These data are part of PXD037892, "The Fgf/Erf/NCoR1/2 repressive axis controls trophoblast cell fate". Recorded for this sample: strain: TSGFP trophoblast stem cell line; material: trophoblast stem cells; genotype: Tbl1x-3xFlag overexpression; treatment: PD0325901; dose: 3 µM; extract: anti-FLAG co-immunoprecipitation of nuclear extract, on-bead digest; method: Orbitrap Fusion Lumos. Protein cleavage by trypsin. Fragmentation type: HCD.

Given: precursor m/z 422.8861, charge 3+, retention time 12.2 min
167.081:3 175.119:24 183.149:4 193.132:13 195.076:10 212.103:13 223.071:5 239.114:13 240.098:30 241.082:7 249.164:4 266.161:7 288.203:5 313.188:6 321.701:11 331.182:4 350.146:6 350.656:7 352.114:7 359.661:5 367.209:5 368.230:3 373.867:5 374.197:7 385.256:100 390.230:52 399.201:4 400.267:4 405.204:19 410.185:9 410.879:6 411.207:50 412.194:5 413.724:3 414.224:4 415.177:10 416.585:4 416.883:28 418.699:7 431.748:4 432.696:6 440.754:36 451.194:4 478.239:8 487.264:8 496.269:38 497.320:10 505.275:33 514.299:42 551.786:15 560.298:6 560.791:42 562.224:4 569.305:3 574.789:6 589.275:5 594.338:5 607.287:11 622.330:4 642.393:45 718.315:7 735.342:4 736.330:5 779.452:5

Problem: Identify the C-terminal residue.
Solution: Arginine, R.

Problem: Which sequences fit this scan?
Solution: EQETHKEPIR
How sure: 0.99

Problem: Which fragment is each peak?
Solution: 175.119 = y1; 193.132 = y3(2+); 239.114 = int(TH); 240.098 = b2-H2O; 241.082 = b2-NH3; 266.161 = int(HK); 288.203 = y2; 313.188 = y5-NH3(2+); 321.701 = y5(2+); 367.209 = int(THK); 368.230 = y3-NH3; 385.256 = y3; 390.230 = y6(2+); 416.883 = parent-H2O(3+); 431.748 = y7-H2O(2+); 432.696 = b7-H2O(2+); 440.754 = y7(2+); 496.269 = y8-H2O(2+); 505.275 = y8(2+); 514.299 = y4; 560.298 = y9-H2O(2+); 560.791 = y9-NH3(2+); 569.305 = y9(2+); 642.393 = y5; 735.342 = b6-H2O; 736.330 = b6-NH3; 779.452 = y6

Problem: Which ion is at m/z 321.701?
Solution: m/z 321.701 is y5(2+): the last 5 residues (KEPIR), charge 2+.

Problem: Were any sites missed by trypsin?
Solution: Cleavage was missed after K6, for a total of 1.

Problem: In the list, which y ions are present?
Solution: y1, y2, y3, y4, y5, y6, y7, y8 and y9.